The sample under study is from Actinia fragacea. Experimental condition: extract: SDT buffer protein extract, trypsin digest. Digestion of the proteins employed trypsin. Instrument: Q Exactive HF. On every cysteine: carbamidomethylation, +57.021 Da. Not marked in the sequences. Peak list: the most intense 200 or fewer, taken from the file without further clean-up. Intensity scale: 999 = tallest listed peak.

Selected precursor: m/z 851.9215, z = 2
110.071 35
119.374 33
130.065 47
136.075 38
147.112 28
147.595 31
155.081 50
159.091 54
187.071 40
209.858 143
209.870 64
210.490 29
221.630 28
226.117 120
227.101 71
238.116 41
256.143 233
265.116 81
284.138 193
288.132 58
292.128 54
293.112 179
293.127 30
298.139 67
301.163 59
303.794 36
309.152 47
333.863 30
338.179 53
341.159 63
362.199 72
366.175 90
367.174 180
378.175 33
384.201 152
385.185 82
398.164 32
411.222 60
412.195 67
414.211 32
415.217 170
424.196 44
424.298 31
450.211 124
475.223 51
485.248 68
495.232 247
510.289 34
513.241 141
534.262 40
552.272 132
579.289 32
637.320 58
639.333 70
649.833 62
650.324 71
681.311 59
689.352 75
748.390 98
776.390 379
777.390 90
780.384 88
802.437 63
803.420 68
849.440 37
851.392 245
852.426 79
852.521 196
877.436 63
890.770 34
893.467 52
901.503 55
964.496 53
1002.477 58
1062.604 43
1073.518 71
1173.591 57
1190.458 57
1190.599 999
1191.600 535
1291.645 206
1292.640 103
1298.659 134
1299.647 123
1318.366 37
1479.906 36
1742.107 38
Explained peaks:
- y4, 415.217
- y5, 552.272
- y6, 681.311
- y7, 780.384
- y8, 893.467
- y9, 964.496
- y11, 1190.599
- y12, 1291.645
- b3, 226.117
- b4, 412.195
- b5, 513.241
- y5-H2O, 534.262
- y12-H2O++, 637.320
- b5-H2O, 495.232
- a4, 384.201
- a5, 485.248
- int. PEA, 298.139
- int. GPW, 341.159
- int. VEH, 366.175
- int. PWT-H2O, 367.174
- int. PWT, 385.185
- int. PEAI, 411.222
- int. PEAIV, 510.289
- int. PEAIVE, 639.333
- H immonium, 110.071
- W immonium, 159.091
- y11 13C, 1191.600
- y12 13C, 1292.640
Hits: {"AGPWTPEAIVEHPEAV": "very likely, 90%"}
Mods: none; Elemental formula: C78H115N19O24; Theoretical neutral mass: 1701.8362 Da; Cleavages seen: 9 of 15; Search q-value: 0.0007; Neutral mass: 1701.828 Da; Specificity: one end was not made by the enzyme; Residues the ladder does not order: A1-P3, P6-E7, P13-V16